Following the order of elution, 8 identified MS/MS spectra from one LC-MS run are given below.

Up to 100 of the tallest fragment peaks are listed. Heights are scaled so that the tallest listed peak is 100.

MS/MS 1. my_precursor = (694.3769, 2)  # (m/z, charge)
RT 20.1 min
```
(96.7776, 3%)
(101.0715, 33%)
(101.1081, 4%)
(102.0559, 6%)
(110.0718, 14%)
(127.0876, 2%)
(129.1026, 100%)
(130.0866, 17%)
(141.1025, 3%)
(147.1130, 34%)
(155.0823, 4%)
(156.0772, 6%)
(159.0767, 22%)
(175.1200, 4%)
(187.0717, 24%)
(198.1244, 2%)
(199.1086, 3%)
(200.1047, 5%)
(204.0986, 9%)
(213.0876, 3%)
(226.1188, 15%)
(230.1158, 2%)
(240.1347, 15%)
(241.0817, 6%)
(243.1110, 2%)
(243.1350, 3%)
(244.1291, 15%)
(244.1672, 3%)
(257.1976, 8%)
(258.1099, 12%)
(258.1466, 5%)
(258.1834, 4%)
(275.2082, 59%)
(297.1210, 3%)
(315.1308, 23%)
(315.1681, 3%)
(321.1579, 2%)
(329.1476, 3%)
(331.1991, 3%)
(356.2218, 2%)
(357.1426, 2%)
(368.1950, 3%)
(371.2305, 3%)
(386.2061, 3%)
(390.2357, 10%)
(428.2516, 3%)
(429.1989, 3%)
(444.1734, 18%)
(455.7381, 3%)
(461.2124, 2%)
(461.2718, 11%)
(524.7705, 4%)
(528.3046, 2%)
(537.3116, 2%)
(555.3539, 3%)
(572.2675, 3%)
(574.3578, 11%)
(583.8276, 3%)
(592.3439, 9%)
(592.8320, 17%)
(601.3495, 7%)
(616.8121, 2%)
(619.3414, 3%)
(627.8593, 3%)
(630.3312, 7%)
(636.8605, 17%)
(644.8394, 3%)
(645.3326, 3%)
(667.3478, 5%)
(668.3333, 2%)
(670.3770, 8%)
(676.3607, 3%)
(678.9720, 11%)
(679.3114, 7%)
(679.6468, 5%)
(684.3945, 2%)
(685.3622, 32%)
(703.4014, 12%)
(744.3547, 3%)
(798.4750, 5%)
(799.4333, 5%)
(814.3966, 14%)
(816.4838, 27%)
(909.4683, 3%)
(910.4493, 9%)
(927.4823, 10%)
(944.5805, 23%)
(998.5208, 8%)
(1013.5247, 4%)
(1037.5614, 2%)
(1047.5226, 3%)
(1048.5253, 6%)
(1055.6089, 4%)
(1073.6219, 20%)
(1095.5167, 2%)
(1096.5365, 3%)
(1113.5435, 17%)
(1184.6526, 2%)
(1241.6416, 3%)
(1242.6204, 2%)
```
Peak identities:
101.0715,Q immonium
101.1081,K immonium
102.0559,E immonium
129.1026,y1-H2O
130.0866,y1-NH3
147.1130,y1
159.0767,a2
187.0717,b2
200.1047,int(AQ)
230.1158,int(QE-CO)
240.1347,int(EK-H2O)
243.1350,int(LE)
244.1291,int(DK)
257.1976,y2-H2O
258.1099,int(QE)
258.1466,int(EK)
258.1834,y2-NH3
275.2082,y2
297.1210,b3-H2O
315.1308,b3
315.1681,int(ADK)
329.1476,int(AQE)
356.2218,int(LEL)
368.1950,int(QEK-H2O)
371.2305,int(EKL)
386.2061,int(QEK)
390.2357,y3
428.2516,int(LADK)
429.1989,int(ELAD)
444.1734,b4
461.2718,y4
528.3046,y9-H2O²⁺
537.3116,y9²⁺
572.2675,b5
574.3578,y5
592.3439,y10-H2O²⁺
592.8320,y10-NH3²⁺
601.3495,y10²⁺
627.8593,y11-H2O²⁺
636.8605,y11²⁺
667.3478,b6-H2O
668.3333,b6-NH3
703.4014,y6
798.4750,y7-H2O
814.3966,b7
816.4838,y7
909.4683,b8-H2O
910.4493,b8-NH3
927.4823,b8
944.5805,y8
998.5208,b9
1055.6089,y9-H2O
1073.6219,y9
1113.5435,b10
1184.6526,y10-NH3
1241.6416,b11
Peptide call: DAQEKLELADKK (confident, 99%)
Chemical formula: C59H102N16O22
Theoretical neutral mass: 1386.7355 Da
Cleavages seen: 11 of 11
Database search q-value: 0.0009
Order not shown by the fragments: none

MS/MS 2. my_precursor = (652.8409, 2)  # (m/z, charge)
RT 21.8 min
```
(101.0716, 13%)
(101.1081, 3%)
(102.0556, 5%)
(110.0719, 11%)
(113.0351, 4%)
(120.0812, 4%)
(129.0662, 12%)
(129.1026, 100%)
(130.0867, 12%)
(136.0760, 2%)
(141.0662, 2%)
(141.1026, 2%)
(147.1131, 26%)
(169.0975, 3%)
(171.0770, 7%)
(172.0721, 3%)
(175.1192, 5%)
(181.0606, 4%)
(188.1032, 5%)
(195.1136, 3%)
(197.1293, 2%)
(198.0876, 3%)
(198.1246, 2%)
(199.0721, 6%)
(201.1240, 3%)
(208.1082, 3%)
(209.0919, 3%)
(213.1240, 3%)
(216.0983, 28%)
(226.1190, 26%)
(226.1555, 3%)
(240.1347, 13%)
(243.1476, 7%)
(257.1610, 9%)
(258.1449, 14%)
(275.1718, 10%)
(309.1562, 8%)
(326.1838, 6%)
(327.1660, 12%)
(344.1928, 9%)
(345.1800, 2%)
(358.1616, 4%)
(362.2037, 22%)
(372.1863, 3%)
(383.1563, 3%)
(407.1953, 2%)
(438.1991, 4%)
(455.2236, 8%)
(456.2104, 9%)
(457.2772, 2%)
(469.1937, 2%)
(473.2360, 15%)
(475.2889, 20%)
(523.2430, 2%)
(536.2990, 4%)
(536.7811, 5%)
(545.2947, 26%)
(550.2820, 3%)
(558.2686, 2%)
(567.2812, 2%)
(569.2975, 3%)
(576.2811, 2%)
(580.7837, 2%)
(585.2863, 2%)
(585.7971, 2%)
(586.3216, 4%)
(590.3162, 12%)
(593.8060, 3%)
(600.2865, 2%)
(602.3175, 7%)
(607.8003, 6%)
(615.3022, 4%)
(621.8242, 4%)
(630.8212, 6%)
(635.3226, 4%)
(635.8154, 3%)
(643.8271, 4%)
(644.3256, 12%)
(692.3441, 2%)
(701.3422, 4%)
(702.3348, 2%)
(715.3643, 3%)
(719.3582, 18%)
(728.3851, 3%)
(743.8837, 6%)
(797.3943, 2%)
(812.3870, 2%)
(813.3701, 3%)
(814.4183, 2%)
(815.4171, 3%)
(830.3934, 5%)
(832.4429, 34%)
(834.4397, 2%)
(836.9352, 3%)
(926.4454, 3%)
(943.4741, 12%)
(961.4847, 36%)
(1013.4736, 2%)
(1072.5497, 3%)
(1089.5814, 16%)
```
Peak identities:
101.0716,Q immonium
101.1081,K immonium
102.0556,E immonium
129.1026,y1-H2O
130.0867,y1-NH3
147.1131,y1
188.1032,a2
198.0876,b2-H2O
199.0721,b2-NH3
201.1240,int(LS)
216.0983,b2
243.1476,int(NK)
257.1610,y2-H2O
258.1449,y2-NH3
275.1718,y2
326.1838,b3-H2O
327.1660,b3-NH3
344.1928,b3
345.1800,y3-NH3
358.1616,int(LED)
362.2037,y3
372.1863,int(NKE)
455.2236,b4-H2O
456.2104,b4-NH3
457.2772,y4-H2O
473.2360,b4
475.2889,y4
536.7811,y9-NH3²⁺
545.2947,y9²⁺
569.2975,b5-NH3
586.3216,b5
590.3162,y5
593.8060,y10-NH3²⁺
602.3175,y10²⁺
644.3256,precursor-NH3²⁺
701.3422,y6-H2O
702.3348,y6-NH3
715.3643,b6
719.3582,y6
812.3870,b7-H2O
813.3701,b7-NH3
815.4171,y7-NH3
830.3934,b7
832.4429,y7
926.4454,b8-NH3
943.4741,b8
961.4847,y8
1013.4736,b9-NH3
1072.5497,y9-NH3
1089.5814,y9
Peptide call: TNKELEDLSQK (confident, 99%)
Chemical formula: C54H93N15O22
Theoretical neutral mass: 1303.6620 Da
Cleavages seen: 10 of 10
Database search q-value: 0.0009
Order not shown by the fragments: none

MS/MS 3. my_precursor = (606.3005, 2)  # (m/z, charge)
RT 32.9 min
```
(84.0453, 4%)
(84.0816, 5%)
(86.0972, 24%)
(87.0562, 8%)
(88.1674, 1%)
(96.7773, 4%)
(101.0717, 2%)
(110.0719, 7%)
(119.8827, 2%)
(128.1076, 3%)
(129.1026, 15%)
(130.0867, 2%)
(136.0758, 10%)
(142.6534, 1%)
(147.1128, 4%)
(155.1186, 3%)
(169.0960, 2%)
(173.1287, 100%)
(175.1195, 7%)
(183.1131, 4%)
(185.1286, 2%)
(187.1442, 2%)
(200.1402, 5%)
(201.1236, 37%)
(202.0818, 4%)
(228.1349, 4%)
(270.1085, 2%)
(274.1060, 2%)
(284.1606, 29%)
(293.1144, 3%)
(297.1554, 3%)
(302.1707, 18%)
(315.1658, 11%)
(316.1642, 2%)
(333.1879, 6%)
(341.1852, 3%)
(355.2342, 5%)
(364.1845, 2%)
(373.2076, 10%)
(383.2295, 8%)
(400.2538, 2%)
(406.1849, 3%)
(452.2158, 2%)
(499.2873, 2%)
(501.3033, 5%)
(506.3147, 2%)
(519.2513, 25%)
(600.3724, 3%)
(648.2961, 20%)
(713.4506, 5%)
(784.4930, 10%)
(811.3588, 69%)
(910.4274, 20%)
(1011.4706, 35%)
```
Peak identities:
84.0453,E-H2O immonium
86.0972,L/I immonium
136.0758,Y immonium
173.1287,a2
175.1195,y1
183.1131,b2-H2O
201.1236,b2
274.1060,int(GES)
284.1606,b3-H2O
293.1144,int(YE)
302.1707,b3
316.1642,y3-NH3
333.1879,y3
364.1845,int(TVY)
383.2295,b4-H2O
406.1849,y7²⁺
519.2513,y5
648.2961,y6
811.3588,y7
910.4274,y8
1011.4706,y9
Peptide call: SITVYEGESAR (confident, 99%)
Chemical formula: C51H82N14O20
Theoretical neutral mass: 1210.5830 Da
Cleavages seen: 7 of 10
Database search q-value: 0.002
Order not shown by the fragments: S1-I2, G7-E8, S9-A10

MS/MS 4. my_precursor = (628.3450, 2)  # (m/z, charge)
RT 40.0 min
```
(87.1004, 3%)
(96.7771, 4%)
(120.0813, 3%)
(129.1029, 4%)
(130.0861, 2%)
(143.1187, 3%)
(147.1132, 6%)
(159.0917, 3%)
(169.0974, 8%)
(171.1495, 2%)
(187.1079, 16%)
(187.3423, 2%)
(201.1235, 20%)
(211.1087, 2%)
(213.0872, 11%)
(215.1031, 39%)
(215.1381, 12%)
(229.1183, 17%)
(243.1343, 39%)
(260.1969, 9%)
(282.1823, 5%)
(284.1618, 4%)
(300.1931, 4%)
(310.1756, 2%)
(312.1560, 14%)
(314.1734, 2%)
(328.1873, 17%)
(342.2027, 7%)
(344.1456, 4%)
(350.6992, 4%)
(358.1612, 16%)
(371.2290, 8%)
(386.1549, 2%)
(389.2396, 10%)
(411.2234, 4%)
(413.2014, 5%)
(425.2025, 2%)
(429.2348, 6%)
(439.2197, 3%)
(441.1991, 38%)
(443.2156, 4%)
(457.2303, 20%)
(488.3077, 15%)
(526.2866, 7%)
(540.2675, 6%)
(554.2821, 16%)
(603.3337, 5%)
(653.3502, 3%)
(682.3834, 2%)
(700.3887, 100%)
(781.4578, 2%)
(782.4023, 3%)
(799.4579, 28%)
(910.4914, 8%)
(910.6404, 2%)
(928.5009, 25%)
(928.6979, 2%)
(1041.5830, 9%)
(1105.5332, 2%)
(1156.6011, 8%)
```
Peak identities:
129.1029,y1-H2O
130.0861,y1-NH3
147.1132,y1
187.1079,a2
201.1235,int(DI-CO)
215.1031,b2
215.1381,int(IE-CO)
229.1183,int(DI)
243.1343,int(IE)
260.1969,y2
300.1931,a3
310.1756,b3-H2O
328.1873,b3
342.2027,int(IEV)
344.1456,int(EVD)
350.6992,y6²⁺
358.1612,int(DIE)
429.2348,a4
439.2197,b4-H2O
441.1991,int(PEVD)
457.2303,b4
554.2821,int(PEVDI)
603.3337,y5
653.3502,b6
682.3834,y6-H2O
700.3887,y6
782.4023,b7
799.4579,y7
910.4914,y8-H2O
928.5009,y8
1041.5830,y9
Peptide call: VDIEVPEVDIK (confident, 99%)
Chemical formula: C56H94N12O20
Theoretical neutral mass: 1254.6707 Da
Cleavages seen: 8 of 10
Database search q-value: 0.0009
Taxon: Meleagris gallopavo
Order not shown by the fragments: V1-D2, V8-D9

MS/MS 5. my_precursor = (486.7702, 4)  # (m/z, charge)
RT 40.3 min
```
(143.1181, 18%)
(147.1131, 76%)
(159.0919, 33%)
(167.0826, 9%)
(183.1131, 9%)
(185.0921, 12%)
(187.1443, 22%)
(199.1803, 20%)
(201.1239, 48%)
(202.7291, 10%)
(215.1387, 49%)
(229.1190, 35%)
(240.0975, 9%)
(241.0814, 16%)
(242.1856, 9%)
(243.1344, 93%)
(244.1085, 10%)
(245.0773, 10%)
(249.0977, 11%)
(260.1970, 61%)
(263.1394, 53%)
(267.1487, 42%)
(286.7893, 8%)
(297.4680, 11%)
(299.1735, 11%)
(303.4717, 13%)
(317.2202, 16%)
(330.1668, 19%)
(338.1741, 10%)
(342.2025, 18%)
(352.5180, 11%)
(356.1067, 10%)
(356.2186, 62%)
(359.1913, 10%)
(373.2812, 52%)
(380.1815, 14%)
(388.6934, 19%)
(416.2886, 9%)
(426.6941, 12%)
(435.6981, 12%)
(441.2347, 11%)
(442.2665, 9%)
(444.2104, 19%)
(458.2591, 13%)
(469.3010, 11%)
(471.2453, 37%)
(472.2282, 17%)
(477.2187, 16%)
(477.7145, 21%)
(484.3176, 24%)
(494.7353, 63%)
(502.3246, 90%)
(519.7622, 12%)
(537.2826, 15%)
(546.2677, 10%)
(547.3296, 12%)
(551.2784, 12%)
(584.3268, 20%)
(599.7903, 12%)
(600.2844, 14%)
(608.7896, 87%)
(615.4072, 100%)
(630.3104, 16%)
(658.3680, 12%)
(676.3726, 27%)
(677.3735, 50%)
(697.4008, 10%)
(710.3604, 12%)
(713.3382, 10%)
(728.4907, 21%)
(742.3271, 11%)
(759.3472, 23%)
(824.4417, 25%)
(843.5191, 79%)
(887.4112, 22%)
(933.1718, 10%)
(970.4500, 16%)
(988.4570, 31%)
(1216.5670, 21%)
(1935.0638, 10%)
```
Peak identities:
147.1131,y1
187.1443,y3²⁺
201.1239,int(ID-CO)
215.1387,int(TI)
229.1190,int(ID)
242.1856,y2-H2O
243.1344,int(LE)
245.0773,int(ED)
260.1970,y2
330.1668,int(TID)
342.2025,int(IDI)
356.2186,int(ILE)
373.2812,y3
380.1815,b6²⁺
435.6981,b7-NH3²⁺
444.2104,b7²⁺
469.3010,int(ILEL)
471.2453,int(DILE)
484.3176,y4-H2O
494.7353,b8²⁺
502.3246,y4
551.2784,b9²⁺
608.7896,b10²⁺
615.4072,y5
630.3104,b5
728.4907,y6
742.3271,b6-NH3
759.3472,b6
843.5191,y7
887.4112,b7
970.4500,b8-H2O
988.4570,b8
1216.5670,b10
Peptide call: KKEDEEQTIDILELLK (confident, 99%)
Chemical formula: C85H146N20O31
Theoretical neutral mass: 1943.0463 Da
Cleavages seen: 11 of 15
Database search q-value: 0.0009
Order not shown by the fragments: K1-E5

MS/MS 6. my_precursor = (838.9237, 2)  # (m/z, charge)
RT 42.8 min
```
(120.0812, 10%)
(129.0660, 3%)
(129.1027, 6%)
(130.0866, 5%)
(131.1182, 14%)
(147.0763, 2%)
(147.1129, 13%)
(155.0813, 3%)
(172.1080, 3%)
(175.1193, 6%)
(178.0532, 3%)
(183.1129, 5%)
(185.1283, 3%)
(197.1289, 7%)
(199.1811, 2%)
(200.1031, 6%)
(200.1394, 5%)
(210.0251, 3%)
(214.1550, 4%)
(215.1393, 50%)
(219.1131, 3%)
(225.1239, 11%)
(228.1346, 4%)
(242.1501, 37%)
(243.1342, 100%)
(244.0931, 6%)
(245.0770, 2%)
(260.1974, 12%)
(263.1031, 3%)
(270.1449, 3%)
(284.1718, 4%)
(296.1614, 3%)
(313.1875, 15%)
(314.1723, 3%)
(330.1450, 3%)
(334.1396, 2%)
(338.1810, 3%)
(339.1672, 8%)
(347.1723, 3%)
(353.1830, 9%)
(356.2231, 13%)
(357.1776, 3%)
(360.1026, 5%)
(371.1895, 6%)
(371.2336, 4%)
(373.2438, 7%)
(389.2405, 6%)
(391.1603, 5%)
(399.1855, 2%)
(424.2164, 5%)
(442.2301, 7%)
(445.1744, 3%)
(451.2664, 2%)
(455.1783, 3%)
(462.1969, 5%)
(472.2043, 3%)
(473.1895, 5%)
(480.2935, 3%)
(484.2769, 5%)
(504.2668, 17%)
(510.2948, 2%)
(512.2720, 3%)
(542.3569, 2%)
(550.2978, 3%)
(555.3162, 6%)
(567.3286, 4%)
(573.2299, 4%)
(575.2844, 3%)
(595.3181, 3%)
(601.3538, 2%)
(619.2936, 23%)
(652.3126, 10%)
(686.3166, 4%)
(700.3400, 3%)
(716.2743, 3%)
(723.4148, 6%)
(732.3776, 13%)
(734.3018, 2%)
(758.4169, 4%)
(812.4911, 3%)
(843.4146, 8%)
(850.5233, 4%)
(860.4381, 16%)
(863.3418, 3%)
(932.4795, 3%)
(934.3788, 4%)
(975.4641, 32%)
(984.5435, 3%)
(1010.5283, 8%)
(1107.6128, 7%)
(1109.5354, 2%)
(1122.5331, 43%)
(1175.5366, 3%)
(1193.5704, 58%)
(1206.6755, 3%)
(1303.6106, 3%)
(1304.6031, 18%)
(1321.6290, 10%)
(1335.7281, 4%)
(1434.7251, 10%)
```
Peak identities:
120.0812,F immonium
129.1027,y1-H2O
130.0866,y1-NH3
147.1129,y1
172.1080,int(QA-CO)
200.1031,int(QA)
214.1550,int(LQ-CO)
215.1393,a2
219.1131,int(AF)
225.1239,b2-H2O
242.1501,int(LQ)
243.1342,b2
244.0931,int(DQ)
245.0770,int(DE)
260.1974,y2
263.1031,int(FD)
313.1875,int(LQA)
334.1396,int(AFD)
347.1723,int(QAF)
357.1776,int(DQI)
360.1026,int(DDE)
371.2336,y3-H2O
389.2405,y3
391.1603,int(FDQ)
442.2301,int(ELQA)
462.1969,int(QAFD)
472.2043,int(DQID)
473.1895,int(IDDE)
484.2769,b4
504.2668,y4
555.3162,b5
619.2936,y5
652.3126,y11-H2O²⁺
732.3776,y6
843.4146,y7-NH3
860.4381,y7
975.4641,y8
1122.5331,y9
1193.5704,y10
1303.6106,y11-H2O
1304.6031,y11-NH3
1321.6290,y11
1434.7251,y12
Peptide call: LELQAFDQIDDEIK (confident, 99%)
Chemical formula: C74H117N17O27
Theoretical neutral mass: 1675.8305 Da
Cleavages seen: 12 of 13
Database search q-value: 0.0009
Order not shown by the fragments: L1-E2

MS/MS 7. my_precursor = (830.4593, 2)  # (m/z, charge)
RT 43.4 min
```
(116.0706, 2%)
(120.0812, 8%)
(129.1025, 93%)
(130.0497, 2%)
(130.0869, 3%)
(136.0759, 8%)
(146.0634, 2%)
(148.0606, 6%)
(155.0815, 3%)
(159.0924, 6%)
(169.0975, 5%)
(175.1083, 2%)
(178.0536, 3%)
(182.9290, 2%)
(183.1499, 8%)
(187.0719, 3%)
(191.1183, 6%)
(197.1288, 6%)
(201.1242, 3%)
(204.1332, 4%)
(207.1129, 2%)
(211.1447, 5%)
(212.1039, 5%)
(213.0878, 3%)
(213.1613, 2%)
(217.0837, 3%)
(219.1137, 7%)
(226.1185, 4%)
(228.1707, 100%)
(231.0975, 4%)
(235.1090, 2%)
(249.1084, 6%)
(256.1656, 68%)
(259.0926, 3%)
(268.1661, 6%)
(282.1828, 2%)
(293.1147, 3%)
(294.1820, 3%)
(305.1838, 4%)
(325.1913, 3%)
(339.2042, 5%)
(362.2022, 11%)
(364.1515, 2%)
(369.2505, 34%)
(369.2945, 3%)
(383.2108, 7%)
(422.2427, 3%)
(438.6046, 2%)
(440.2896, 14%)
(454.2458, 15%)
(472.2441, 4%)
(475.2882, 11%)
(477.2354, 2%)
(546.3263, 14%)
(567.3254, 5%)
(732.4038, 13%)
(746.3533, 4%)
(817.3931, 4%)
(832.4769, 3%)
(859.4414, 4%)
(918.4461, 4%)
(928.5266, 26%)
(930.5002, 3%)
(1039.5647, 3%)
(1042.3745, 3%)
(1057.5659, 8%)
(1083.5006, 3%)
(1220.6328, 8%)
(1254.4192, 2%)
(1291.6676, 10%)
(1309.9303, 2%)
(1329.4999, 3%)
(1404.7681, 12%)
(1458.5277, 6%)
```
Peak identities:
129.1025,y1-H2O
130.0869,y1-NH3
136.0759,Y immonium
207.1129,int(AY-CO)
212.1039,int(PN)
213.1613,int(VI)
228.1707,a3
235.1090,int(AY)
256.1656,b3
369.2505,b4
440.2896,b5
472.2441,y9-NH3²⁺
1039.5647,y10-H2O
1057.5659,y10
1220.6328,y11
1291.6676,y12
1404.7681,y13
Peptide call: ALALAYPNGAVIIMDK (fairly confident, 85%) or something unlisted (doubtful, 15%)
Chemical formula: C76H126N18O21S
Theoretical neutral mass: 1658.9066 Da
Cleavages seen: 4 of 15
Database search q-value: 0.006
Taxon: Equus caballus
Order not shown by the fragments: A1-A3, P7-K16

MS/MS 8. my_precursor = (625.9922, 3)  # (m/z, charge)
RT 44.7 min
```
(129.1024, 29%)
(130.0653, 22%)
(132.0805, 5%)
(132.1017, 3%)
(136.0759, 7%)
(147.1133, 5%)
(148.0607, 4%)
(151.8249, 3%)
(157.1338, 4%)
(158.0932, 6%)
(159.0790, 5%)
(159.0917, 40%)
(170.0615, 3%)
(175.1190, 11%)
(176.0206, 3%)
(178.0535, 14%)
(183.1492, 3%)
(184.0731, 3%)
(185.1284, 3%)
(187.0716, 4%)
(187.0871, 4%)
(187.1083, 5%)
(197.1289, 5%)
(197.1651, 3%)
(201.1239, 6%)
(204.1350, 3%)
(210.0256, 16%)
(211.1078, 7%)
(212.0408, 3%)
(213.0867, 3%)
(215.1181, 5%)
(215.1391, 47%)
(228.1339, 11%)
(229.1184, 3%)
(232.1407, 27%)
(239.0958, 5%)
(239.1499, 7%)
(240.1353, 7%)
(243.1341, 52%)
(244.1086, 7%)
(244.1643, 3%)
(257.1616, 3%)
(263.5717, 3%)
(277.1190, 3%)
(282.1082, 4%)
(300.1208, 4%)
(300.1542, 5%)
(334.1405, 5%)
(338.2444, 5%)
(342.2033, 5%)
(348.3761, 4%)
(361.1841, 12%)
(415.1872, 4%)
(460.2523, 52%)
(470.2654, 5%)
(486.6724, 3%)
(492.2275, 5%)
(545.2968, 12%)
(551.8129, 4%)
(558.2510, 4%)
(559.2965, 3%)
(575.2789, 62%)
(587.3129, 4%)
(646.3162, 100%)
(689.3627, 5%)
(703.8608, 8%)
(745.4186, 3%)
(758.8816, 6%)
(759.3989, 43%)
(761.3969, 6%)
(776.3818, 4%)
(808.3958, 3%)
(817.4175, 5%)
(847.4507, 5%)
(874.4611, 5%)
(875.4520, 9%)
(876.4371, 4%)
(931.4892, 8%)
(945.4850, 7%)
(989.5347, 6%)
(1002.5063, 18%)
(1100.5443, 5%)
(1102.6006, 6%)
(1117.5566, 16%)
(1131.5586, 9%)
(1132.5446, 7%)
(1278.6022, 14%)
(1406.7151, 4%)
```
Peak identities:
157.1338,int(LA-CO)
158.0932,y1-NH3
159.0917,W immonium
175.1190,y1
185.1284,int(LA)
187.0716,int(EG)
201.1239,int(EV-CO)
211.1078,int(EV-H2O)
215.1181,y2-NH3
215.1391,a2
228.1339,int(VQ)
229.1184,int(EV)
232.1407,y2
243.1341,b2
244.1086,int(GW)
257.1616,int(QK)
277.1190,int(FE)
300.1542,int(LAD)
334.1405,int(FEG)
342.2033,b3
361.1841,y3
460.2523,y4
470.2654,b4
558.2510,y5-NH3
559.2965,b9²⁺
575.2789,y5
646.3162,y6
703.8608,y12²⁺
745.4186,b6
758.8816,y13-H2O²⁺
759.3989,y7
817.4175,y14²⁺
874.4611,b7
931.4892,b8
945.4850,y8
1002.5063,y9
1100.5443,b9-NH3
1117.5566,b9
1131.5586,y10
1278.6022,y11
1406.7151,y12
Peptide call: LEVQKFEGWLADVEGR (confident, 99%)
Chemical formula: C85H130N22O26
Theoretical neutral mass: 1874.9527 Da
Cleavages seen: 14 of 15
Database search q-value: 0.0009
Taxon: Gallus gallus
Order not shown by the fragments: L1-E2

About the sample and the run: The sample: extract: ammonium bicarbonate protein extract, tryptic digest. The sample was digested using trypsin. These are HCD spectra acquired on Q Exactive.